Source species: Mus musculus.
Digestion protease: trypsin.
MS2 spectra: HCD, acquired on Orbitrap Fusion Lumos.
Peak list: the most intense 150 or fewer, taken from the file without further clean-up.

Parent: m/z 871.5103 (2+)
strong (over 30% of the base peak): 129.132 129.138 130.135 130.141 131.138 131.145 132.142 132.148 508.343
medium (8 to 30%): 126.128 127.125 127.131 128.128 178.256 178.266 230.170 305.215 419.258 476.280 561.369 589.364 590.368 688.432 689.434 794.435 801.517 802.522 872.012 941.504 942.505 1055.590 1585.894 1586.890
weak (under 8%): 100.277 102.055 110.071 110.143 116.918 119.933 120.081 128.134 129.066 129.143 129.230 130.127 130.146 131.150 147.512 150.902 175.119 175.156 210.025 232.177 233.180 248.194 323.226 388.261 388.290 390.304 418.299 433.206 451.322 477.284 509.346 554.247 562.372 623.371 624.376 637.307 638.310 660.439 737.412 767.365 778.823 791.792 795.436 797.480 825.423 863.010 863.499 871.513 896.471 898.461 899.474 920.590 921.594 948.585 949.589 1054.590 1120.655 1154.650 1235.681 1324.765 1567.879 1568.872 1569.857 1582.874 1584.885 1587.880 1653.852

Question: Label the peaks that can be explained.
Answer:
- 451.322: y1 +K(tmtpro)
- 508.343: y2 +G
- 623.371: y3 +D
- 737.412: y4 +N
- 794.435: y5 +G
- 941.504: y6 +F
- 1054.590: y7 +L
- 419.258: b1 +(tmtpro)-N
- 476.280: b2 +G
- 589.364: b3 +L
- 688.432: b4 +V
- 801.517: b5 +L
- 948.585: b6 +F
- 561.369: a3
- 660.439: a4
- 920.590: a6
- 871.513: precursor^2+
- 120.081: immonium F
- 305.215: tag ion
- 126.128: reporter
- 127.125: reporter
- 127.131: reporter
- 128.128: reporter
- 128.134: reporter
- 129.132: reporter
- 129.138: reporter
- 129.143: reporter
- 130.135: reporter
- 130.141: reporter
- 130.146: reporter
- 131.138: reporter
- 131.145: reporter
- 131.150: reporter
- 132.142: reporter
- 132.148: reporter
- 477.284: b2 13C
- 509.346: y2 13C
- 562.372: a3 13C
- 590.368: b3 13C
- 624.376: y3 13C
- 689.434: b4 13C
- 795.436: y5 13C
- 802.522: b5 13C
- 921.594: a6 13C
- 942.505: y6 13C
- 1055.590: y7 13C

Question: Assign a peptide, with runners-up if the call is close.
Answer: (tmtpro)-NGLVLFGNDGK(tmtpro), 99%

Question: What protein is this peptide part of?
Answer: Mitochondrial 10-formyltetrahydrofolate dehydrogenase (Aldh1l2, Q8K009), residues 296 to 306.